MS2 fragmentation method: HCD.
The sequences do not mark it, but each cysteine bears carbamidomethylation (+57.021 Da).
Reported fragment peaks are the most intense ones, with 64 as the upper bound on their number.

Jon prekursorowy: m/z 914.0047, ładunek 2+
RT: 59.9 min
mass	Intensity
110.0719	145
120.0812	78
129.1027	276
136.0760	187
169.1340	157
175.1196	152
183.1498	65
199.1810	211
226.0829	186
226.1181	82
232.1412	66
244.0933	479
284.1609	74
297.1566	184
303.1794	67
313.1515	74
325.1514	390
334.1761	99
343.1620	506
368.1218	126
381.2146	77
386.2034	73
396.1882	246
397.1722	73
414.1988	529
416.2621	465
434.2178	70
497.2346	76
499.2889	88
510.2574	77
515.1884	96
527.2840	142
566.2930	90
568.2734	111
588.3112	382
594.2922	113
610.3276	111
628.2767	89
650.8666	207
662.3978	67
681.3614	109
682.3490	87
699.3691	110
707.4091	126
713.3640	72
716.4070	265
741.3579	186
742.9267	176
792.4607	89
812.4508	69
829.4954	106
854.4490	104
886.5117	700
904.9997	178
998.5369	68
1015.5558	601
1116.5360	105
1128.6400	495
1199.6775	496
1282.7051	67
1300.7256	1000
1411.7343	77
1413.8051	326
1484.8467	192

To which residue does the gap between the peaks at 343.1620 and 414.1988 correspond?
For a gap of 71.0368, the match is alanine (A), with residue mass 71.0371.

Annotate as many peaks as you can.
175.1196 [y(1)]; 226.0829 [b(2)-H2O]; 232.1412 [y(2)]; 244.0933 [b(2)]; 303.1794 [y(3)]; 325.1514 [b(3)-H2O]; 343.1620 [b(3)]; 386.2034 [a(4)]; 396.1882 [b(4)-H2O]; 397.1722 [b(4)-NH3]; 414.1988 [b(4)]; 416.2621 [y(4)]; 499.2889 [a(5)]; 510.2574 [b(5)-NH3]; 527.2840 [b(5)]; 588.3112 [y(6)]; 650.8666 [y(13)++]; 681.3614 [b(7)-H2O]; 682.3490 [b(7)-NH3]; 699.3691 [b(7)]; 707.4091 [y(14)++]; 716.4070 [y(7)]; 742.9267 [y(15)++]; 792.4607 [y(16)++]; 812.4508 [b(8)]; 829.4954 [y(8)]; 886.5117 [y(9)]; 904.9997 [p-H2O++]; 998.5369 [y(10)-NH3]; 1015.5558 [y(10)]; 1128.6400 [y(11)]; 1199.6775 [y(12)]; 1282.7051 [y(13)-H2O]; 1300.7256 [y(13)]; 1411.7343 [b(14)]; 1413.8051 [y(14)]; 1484.8467 [y(15)]

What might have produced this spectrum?
ENVAITALEGLKGDLAGR
P(correct): 99%
Runners-up: none

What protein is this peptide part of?
Creatine kinase S-type, mitochondrial (CKMT2, P17540), residues 189 to 206.

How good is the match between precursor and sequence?
Calculation gives m/z 914.0022, hence an error of +2.8 ppm.